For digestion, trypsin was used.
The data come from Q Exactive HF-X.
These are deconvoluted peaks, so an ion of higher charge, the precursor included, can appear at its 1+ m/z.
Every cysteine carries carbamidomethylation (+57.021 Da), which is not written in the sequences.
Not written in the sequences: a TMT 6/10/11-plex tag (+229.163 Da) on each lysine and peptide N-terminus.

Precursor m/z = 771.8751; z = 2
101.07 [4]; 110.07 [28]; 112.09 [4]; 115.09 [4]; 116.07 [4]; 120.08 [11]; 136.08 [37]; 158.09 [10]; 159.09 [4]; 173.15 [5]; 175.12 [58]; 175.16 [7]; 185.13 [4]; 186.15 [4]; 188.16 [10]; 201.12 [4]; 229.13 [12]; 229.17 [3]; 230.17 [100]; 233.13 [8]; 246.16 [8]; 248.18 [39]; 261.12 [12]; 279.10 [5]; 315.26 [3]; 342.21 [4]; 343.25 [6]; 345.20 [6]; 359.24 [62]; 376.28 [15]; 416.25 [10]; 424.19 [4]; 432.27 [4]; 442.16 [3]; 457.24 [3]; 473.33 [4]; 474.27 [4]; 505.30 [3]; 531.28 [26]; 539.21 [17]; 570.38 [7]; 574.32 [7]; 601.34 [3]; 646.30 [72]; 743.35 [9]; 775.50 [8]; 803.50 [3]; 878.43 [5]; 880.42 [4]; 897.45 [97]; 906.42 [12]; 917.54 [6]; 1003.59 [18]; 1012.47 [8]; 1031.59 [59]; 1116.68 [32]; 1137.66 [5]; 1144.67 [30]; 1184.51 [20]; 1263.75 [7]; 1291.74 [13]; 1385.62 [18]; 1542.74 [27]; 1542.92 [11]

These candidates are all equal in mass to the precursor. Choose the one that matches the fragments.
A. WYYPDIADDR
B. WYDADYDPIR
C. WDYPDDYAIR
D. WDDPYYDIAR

D. Count of matched b and y ions: 2 for A, 3 for B, 7 for C and 12 for D.

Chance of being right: 99%
Annotated peaks: 112.09 (immonium R-NH3) | 136.08 (immonium Y) | 158.09 (y1-NH3) | 159.09 (immonium W) | 175.12 (y1) | 185.13 (int IA) | 229.13 (y2-NH3) | 230.17 (intact tag) | 233.13 (int PY-CO) | 246.16 (y2) | 261.12 (int PY) | 279.10 (int YD) | 342.21 (y3-NH3) | 359.24 (y3) | 416.25 (b1) | 424.19 (int PYY) | 442.16 (int YYD) | 457.24 (y4-NH3) | 474.27 (y4) | 531.28 (b2) | 539.21 (int DPYY) | 646.30 (b3) | 743.35 (b4) | 878.43 (a5) | 880.42 (y7-NH3) | 897.45 (y7) | 906.42 (b5) | 1012.47 (y8) | 1184.51 (b7) | 1542.74 (p)